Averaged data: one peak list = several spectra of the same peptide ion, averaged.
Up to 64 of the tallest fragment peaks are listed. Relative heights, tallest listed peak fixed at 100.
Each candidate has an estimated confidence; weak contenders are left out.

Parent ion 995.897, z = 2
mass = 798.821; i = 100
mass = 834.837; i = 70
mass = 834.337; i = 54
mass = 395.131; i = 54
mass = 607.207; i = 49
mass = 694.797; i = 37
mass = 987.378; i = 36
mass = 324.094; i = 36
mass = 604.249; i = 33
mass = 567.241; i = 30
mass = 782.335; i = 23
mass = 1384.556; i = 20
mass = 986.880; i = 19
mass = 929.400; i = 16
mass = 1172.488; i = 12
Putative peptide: YC[Carbamidomethyl]APDPDQDFSQGYDGR
Assignment confidence: 90%
Other contenders: nothing close
Monoisotopic mass: 1989.7799 Da
Bonds covered: 7 of 16
Labelled peaks: 324.094 -> b2+, 395.131 -> b3+, 567.241 -> y5+, 607.207 -> b5+, 782.335 -> y7+, 798.821 -> y14++, 834.337 -> y15++, 834.837 -> y15++ isotope, 929.400 -> y8+, 986.880 -> p-H2O++, 987.378 -> p-NH3++, 1172.488 -> y10+, 1384.556 -> y12+

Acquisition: Origin (species): Zea mays. The spectra were recorded with CID fragmentation.